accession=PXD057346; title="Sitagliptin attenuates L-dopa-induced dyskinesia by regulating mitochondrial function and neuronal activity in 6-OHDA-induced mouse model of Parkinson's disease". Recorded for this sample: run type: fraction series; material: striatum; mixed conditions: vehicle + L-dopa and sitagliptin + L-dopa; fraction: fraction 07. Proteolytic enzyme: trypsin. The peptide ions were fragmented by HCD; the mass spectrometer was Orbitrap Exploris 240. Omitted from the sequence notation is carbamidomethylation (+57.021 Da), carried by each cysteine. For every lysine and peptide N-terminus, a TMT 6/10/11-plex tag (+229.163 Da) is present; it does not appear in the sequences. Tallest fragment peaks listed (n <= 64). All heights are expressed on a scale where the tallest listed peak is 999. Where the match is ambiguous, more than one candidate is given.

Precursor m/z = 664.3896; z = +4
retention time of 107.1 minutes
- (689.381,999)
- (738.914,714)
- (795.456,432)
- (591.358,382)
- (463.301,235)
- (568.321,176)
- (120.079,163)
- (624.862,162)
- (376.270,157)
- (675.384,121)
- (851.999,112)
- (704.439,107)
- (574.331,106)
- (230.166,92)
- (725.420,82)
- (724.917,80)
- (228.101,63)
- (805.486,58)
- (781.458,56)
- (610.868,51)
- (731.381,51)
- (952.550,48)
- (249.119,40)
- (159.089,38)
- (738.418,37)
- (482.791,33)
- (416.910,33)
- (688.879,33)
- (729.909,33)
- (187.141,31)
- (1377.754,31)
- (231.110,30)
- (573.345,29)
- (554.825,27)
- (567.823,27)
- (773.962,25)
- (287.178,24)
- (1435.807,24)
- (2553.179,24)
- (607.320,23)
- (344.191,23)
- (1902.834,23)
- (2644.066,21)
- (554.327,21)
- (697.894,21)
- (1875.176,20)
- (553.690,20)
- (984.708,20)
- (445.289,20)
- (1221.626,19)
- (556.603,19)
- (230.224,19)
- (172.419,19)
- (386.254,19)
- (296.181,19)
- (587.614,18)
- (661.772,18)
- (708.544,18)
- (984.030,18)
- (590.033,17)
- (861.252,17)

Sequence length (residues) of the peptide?
It has 17 residues.

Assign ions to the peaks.
imm F at 120.079; whole tag at 230.166; internal-FT-H2O at 231.110; internal-FT at 249.119; y3-H2O^2+ at 287.178; y3^2+ at 296.181; y1 at 376.270; y2-H2O at 445.289; y2 at 463.301; b4^2+ at 482.791; b6^2+ at 568.321; y3-H2O at 573.345; y3-NH3 at 574.331; y3 at 591.358; b3 at 607.320; b7^2+ at 624.862; b8^2+ at 689.381; y4 at 704.439; b9-H2O^2+ at 729.909; b9^2+ at 738.914; b10^2+ at 795.456; y5 at 805.486; b11^2+ at 851.999; y6 at 952.550; b8 at 1377.754

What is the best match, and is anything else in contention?
FTEKGNLEVLLFTIQSK (confidence 99%)